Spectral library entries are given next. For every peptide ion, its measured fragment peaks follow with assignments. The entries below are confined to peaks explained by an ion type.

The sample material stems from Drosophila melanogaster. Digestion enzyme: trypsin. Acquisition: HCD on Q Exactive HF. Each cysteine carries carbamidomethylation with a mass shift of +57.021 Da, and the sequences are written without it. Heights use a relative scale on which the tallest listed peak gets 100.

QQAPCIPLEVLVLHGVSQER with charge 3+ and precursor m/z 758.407
175.1190 10 = y1
239.1136 25 = b2-H2O
240.0977 75 = b2-NH3
257.1250 23 = b2
310.1495 28 = b3-H2O
311.1365 31 = b3-NH3
315.1646 8 = internal VSQ
328.1618 25 = b3
329.1281 12 = internal APC
340.1859 25 = internal PLE
371.1746 34 = internal PCI
406.7047 23 = y7^2
439.2560 26 = internal PLEV
519.2522 9 = y4
552.3389 21 = internal PLEVL
649.3591 6 = y17^3
651.4107 10 = internal PLEVLV
675.3448 69 = y6
681.3064 6 = b6-NH3
752.4003 8 = p-H2O^3
788.4457 79 = y14^2
812.4017 100 = y7
844.9908 19 = y15^2
890.4519 7 = b8-H2O
925.4879 84 = y8
973.5257 7 = y17^2
974.0275 11 = y17^2+i
1024.5491 40 = y9
1137.6464 35 = y10
1236.6951 23 = y11
1365.7484 7 = y12
1575.8961 77 = y14
How sure: 0.99

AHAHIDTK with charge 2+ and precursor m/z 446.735
84.0814 34 = immonium K-NH3
86.0968 5 = immonium L/I
101.1078 4 = immonium K
110.0719 19 = immonium H
129.1026 47 = y1-H2O
130.0860 16 = y1-NH3
147.1129 32 = y1
181.1083 24 = a2
209.1033 100 = b2
230.1500 14 = y2-H2O
248.1604 85 = y2
262.1304 3 = b3-H2O
280.1401 17 = b3
322.1866 14 = internal AHI
363.1879 14 = y3
364.6759 3 = b7-H2O^2
366.1776 20 = internal HID
389.2060 5 = a4
411.2193 15 = y7^2
417.1994 13 = b4
437.2144 24 = internal AHID
476.2722 4 = y4
613.3311 10 = y5
645.3102 14 = b6
684.3675 20 = y6
How sure: 0.99

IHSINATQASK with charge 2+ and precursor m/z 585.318
84.0816 7 = immonium K-NH3
86.0973 9 = immonium L/I
110.0719 48 = immonium H
129.1024 21 = y1-H2O
147.1135 10 = y1
186.0877 5 = internal NA
223.1558 20 = a2
225.0986 16 = internal HS
234.1474 10 = y2
251.1508 100 = b2
305.1832 7 = y3
320.1736 8 = b3-H2O
338.1827 17 = b3
433.2456 5 = y4
519.7686 31 = y10-H2O^2
528.7762 45 = y10^2
534.2862 5 = y5
605.3240 5 = y6
719.3715 22 = y7
832.4520 20 = y8
901.4724 5 = y9-H2O
919.4875 89 = y9
How sure: 0.99

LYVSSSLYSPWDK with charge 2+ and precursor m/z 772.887
129.1025 5 = y1-H2O
130.0866 3 = y1-NH3
136.0759 76 = immonium Y
147.1125 4 = y1
159.0915 9 = immonium W
169.0969 9 = internal VS-H2O
187.1076 5 = internal VS
249.1598 100 = a2
262.1388 13 = y2
277.1542 72 = b2
284.1374 3 = internal PW
376.2248 4 = b3
399.1652 6 = internal PWD
448.2191 5 = y3
527.2605 4 = y4-H2O
545.2722 65 = y4
614.2953 4 = y5-H2O
632.3032 30 = y5
795.3677 15 = y6
908.4467 5 = y7
995.4826 13 = y8
1082.5190 19 = y9
1169.5493 45 = y10
1268.6254 27 = y11
How sure: 0.99